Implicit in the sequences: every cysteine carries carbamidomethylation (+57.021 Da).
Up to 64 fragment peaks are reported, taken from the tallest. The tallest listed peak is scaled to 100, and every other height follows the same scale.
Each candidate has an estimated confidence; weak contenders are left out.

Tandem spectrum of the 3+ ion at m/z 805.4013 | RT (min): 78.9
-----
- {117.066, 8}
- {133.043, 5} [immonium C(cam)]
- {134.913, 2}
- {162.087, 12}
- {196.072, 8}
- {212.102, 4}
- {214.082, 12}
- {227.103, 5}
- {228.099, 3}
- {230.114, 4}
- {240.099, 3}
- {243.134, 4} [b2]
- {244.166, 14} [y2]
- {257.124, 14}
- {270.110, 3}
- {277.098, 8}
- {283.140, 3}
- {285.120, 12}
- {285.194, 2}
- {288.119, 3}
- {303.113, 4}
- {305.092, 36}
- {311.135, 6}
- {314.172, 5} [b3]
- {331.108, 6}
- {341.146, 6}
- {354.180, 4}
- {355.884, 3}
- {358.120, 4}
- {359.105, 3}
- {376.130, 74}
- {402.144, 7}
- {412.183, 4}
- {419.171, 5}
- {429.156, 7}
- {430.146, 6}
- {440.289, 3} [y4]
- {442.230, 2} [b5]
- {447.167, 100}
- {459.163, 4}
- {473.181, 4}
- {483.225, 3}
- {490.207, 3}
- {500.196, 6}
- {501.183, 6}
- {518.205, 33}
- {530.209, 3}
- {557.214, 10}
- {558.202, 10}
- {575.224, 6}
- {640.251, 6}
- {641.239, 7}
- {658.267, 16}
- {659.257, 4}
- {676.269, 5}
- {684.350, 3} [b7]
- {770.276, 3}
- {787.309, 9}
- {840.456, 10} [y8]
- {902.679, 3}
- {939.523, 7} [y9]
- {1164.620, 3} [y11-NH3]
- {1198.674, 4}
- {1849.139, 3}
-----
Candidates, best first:
  IEAAGIEYECPELVGNTQPVPK	very likely, 90%
Calculated mass: 2413.1835 Da | Explained intensity: 9% | Cleavages seen: 8 of 21 | Organism: Arabidopsis thaliana | Stretches of unproven order: I1-E2, A4-G5, I6-E7, Y8-L13, G15-Q18, P19-V20, P21-K22

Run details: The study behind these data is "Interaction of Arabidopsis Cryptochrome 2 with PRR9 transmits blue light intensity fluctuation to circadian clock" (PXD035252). The sample derives from Arabidopsis thaliana. Sample details: genotype: PRR9:PRR9-GFP transgenic; material: seedlings; treatment: blue light 40 µmol m-2 s-1; time: 5 h blue light from ZT0 (ZT5); medium: MS medium with 3% sucrose; extract: GFP-Trap immunoprecipitation of PRR9-GFP, on-bead trypsin digest. enzyme=trypsin. MS/MS on Orbitrap Fusion Lumos, fragmentation by HCD.